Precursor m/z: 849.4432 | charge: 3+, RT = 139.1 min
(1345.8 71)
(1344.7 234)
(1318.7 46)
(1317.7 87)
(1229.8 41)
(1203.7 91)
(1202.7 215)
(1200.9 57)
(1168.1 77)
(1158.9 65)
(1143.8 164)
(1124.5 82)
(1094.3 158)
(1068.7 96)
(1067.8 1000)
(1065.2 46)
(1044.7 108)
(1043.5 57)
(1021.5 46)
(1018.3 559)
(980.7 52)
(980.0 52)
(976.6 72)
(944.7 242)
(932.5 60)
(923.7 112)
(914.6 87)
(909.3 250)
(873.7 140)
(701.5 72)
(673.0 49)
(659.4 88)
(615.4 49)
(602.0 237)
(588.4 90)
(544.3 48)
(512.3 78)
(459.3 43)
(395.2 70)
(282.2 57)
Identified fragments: 282.2 b3-H2O, 395.2 b4-H2O, 459.3 y4, 512.3 b5, 588.4 y5, 602.0 y10²⁺, 615.4 b11²⁺, 659.4 b6 or y11²⁺, 673.0 b12²⁺, 701.5 y6, 873.7 y14²⁺, 909.3 y15²⁺, 914.6 b9 or b16-H2O²⁺, 923.7 b16²⁺, 944.7 y16²⁺, 976.6 y8, 980.0 b17²⁺, 1018.3 y17²⁺, 1043.5 b10, 1044.7 b18²⁺, 1067.8 y18²⁺, 1094.3 b19²⁺, 1124.5 y19²⁺, 1143.8 b20²⁺, 1200.9 b21²⁺, 1202.7 y10, 1203.7 y10 iso1, 1229.8 b11, 1317.7 y11, 1318.7 y11 iso1, 1344.7 b12, 1345.8 b12 iso1
Top hit: DPSIVFAAIEK[+58.0055]DPEQFIEVVNK
Assignment confidence: 75%
Alternative assignments: none close
Precursor neutral mass: 2545.308 Da

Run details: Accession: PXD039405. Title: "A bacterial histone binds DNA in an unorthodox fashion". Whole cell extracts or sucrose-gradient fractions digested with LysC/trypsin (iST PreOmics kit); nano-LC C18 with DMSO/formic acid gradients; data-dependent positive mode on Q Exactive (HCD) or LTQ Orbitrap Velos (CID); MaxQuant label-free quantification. Conditions of this sample: organism: Bdellovibrio bacteriovorus; material: cells; extract: sucrose gradient top fraction (soluble cytosolic proteins); method: LTQ Orbitrap Velos, CID, 120 min stepped gradient. Protein cleavage by trypsin. Precursor fragmentation: CID. MS2 resolution: low (0.5 m/z tolerance).